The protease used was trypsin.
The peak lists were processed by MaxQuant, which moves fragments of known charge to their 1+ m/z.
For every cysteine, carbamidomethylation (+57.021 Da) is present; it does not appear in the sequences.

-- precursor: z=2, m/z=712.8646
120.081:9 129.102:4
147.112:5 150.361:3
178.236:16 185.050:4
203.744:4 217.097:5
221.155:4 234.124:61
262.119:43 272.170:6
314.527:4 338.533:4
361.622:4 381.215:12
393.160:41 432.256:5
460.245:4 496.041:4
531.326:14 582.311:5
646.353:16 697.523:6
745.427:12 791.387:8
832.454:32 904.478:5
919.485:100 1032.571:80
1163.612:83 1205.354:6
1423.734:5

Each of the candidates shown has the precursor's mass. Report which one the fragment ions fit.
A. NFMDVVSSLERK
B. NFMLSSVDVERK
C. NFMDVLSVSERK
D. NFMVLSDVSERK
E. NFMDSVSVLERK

B; NFMLSSVDVERK.

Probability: 99%
Peak annotations: 120.081 -> F immonium, 129.102 -> y1-H2O, 147.112 -> y1, 234.124 -> a2, 262.119 -> b2, 393.160 -> b3, 432.256 -> y3, 460.245 -> y8++, 531.326 -> y4, 582.311 -> y10++, 646.353 -> y5, 745.427 -> y6, 832.454 -> y7, 919.485 -> y8, 1032.571 -> y9, 1163.612 -> y10